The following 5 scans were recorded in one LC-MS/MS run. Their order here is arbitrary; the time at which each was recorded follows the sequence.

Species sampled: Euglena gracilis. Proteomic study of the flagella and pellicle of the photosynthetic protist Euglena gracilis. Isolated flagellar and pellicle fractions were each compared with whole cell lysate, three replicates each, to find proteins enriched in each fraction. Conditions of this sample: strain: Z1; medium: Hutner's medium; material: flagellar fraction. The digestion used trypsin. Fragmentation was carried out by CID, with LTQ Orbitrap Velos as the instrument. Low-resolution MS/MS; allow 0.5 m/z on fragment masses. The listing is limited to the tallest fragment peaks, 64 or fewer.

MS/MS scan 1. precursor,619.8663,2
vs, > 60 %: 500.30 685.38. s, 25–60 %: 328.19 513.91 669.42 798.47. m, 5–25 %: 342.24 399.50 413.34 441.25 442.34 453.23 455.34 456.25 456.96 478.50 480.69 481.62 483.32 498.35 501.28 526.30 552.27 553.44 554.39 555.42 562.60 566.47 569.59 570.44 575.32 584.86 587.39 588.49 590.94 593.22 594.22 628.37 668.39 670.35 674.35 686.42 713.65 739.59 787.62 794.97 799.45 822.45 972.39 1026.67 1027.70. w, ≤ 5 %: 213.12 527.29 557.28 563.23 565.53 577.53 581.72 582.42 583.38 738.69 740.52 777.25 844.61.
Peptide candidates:
* VLDILGKPNNR, probability 99%
Peak annotations: 500.30 = y4, 628.37 = y5, 685.38 = y6, 798.47 = y7, 456.25 = y8++, 1026.67 = y9, 513.91 = y9++, 570.44 = y10++, 213.12 = b2, 328.19 = b3, 441.25 = b4, 554.39 = b5, 739.59 = b7, 483.32 = y4-NH3, 668.39 = y6-NH3, 413.34 = a4, 583.38 = a6, 442.34 = b4 M+1, 501.28 = y4 M+1, 686.42 = y6 M+1, 740.52 = b7 M+1, 799.45 = y7 M+1, 1027.70 = y9 M+1
Eluted at 36.6 min

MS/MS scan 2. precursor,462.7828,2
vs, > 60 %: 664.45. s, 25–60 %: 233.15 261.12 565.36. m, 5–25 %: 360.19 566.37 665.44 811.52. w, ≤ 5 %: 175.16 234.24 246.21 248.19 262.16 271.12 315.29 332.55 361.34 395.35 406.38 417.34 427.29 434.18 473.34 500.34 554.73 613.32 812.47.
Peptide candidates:
* IFVIGFTK, probability 99%
Peak annotations: 248.19 = y2, 565.36 = y5, 664.45 = y6, 811.52 = y7, 261.12 = b2, 360.19 = b3, 473.34 = b4, 434.18 = y4-H2O, 233.15 = a2, 361.34 = b3 M+1, 566.37 = y5 M+1, 665.44 = y6 M+1, 812.47 = y7 M+1
Eluted at 57.5 min

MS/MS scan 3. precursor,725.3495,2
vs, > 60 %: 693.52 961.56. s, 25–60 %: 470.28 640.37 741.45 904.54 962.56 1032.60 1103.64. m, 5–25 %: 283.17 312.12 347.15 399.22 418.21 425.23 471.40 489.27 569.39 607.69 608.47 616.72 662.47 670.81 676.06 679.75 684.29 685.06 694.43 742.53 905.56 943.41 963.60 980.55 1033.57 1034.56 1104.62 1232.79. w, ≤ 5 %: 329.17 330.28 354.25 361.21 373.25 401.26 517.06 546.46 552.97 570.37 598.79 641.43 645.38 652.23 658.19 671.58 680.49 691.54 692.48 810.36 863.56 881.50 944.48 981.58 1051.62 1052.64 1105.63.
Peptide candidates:
* M[+15.9949]AQAAGYTAVASHR, probability 99%
Peak annotations: 312.12 = y2, 399.22 = y3, 470.28 = y4, 569.39 = y5, 640.37 = y6, 741.45 = y7, 904.54 = y8, 961.56 = y9, 1032.60 = y10, 1103.64 = y11, 616.72 = y12++, 347.15 = b3, 418.21 = b4, 489.27 = b5, 810.36 = b8, 881.50 = b9, 980.55 = b10, 1051.62 = b11, 329.17 = b3-H2O, 330.28 = b3-NH3, 401.26 = b4-NH3, 570.37 = y5 M+1, 641.43 = y6 M+1, 742.53 = y7 M+1, 905.56 = y8 M+1, 962.56 = y9 M+1, 981.58 = b10 M+1, 1052.64 = b11 M+1, 1104.62 = y11 M+1
Eluted at 22.1 min

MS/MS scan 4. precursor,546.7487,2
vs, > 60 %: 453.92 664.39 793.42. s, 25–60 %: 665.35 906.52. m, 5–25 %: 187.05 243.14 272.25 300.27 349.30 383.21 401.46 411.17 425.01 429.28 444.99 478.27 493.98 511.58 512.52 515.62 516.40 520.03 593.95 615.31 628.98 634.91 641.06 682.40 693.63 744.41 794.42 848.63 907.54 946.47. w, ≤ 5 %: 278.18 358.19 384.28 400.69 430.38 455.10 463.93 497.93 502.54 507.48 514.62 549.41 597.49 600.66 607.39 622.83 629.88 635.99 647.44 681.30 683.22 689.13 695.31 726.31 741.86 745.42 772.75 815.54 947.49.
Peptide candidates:
* ADLEDAEAMK, probability 99%
Peak annotations: 278.18 = y2, 349.30 = y3, 478.27 = y4, 549.41 = y5, 664.39 = y6, 793.42 = y7, 906.52 = y8, 453.92 = y8++, 511.58 = y9++, 300.27 = b3, 429.28 = b4, 615.31 = b6, 744.41 = b7, 815.54 = b8, 946.47 = b9, 647.44 = y6-NH3, 411.17 = b4-H2O, 726.31 = b7-H2O, 272.25 = a3, 430.38 = b4 M+1, 665.35 = y6 M+1, 745.42 = b7 M+1, 794.42 = y7 M+1, 907.54 = y8 M+1, 947.49 = b9 M+1
Eluted at 33.8 min

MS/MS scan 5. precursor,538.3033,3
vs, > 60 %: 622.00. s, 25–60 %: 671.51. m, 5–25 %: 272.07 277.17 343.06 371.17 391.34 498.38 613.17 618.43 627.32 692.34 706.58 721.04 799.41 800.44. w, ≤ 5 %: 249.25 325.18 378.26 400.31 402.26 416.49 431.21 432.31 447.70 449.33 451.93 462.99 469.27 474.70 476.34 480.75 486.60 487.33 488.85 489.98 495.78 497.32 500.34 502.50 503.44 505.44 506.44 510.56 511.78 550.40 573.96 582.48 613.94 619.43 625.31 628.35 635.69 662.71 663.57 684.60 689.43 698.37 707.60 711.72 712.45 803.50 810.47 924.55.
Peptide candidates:
* GDVVPKDVNASVATIK, probability 99%
Peak annotations: 432.31 = y4, 618.43 = y6, 689.43 = y7, 622.00 = y12++, 671.51 = y13++, 721.04 = y14++, 272.07 = b3, 371.17 = b4, 810.47 = b8, 462.99 = b9++, 498.38 = b10++, 627.32 = b13++, 613.17 = y12-H2O++ or y12-NH3++, 619.43 = y6 M+1
Eluted at 39.5 min